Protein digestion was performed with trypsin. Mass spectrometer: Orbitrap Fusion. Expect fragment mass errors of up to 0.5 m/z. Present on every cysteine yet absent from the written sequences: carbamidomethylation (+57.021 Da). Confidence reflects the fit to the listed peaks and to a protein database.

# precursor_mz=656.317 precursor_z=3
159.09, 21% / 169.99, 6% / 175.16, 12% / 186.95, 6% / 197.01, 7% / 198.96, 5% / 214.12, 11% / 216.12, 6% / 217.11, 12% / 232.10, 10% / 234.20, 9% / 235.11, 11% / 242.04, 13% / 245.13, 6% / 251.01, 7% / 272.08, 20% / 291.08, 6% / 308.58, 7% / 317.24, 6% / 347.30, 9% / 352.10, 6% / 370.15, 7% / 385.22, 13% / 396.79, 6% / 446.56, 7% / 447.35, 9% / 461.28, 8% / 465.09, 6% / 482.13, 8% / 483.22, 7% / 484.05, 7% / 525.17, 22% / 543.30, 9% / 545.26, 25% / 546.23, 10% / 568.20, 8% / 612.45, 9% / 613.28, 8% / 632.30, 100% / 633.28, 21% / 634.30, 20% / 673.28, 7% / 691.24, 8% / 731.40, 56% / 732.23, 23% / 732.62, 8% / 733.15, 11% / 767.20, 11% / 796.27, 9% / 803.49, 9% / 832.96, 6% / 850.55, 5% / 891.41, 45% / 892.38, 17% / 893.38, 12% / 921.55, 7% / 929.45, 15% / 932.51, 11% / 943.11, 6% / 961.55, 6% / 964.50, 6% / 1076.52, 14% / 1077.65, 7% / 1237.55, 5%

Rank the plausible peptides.
LKQIEDSDFCVSCIPR
Match confidence: 99%

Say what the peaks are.
175.16 y(1)
214.12 a(2)
242.04 b(2) or b(4)(2+)
272.08 y(2)
370.15 b(3)
385.22 y(3)
465.09 b(8)(2+)
545.26 y(4)
546.23 y(4) isotope
568.20 y(9)-18(2+)
612.45 b(5)
632.30 y(5)
633.28 y(5) isotope
731.40 y(6)
732.23 y(6) isotope
891.41 y(7)
892.38 y(7) isotope
929.45 b(8)
1076.52 b(9)
1077.65 b(9) isotope

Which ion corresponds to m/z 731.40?
m/z 731.40 is y(6): the last 6 residues (VSCIPR), charge 1+.

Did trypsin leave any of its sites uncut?
1 missed, following K2.

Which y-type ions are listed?
y1, y2, y3, y4, y5, y6 and y7.

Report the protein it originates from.
Inactive TPR repeat-containing thioredoxin TTL3 (TTL3, Q9SIN1), residues 377 to 392; the same sequence is also encoded elsewhere (other genes: 2).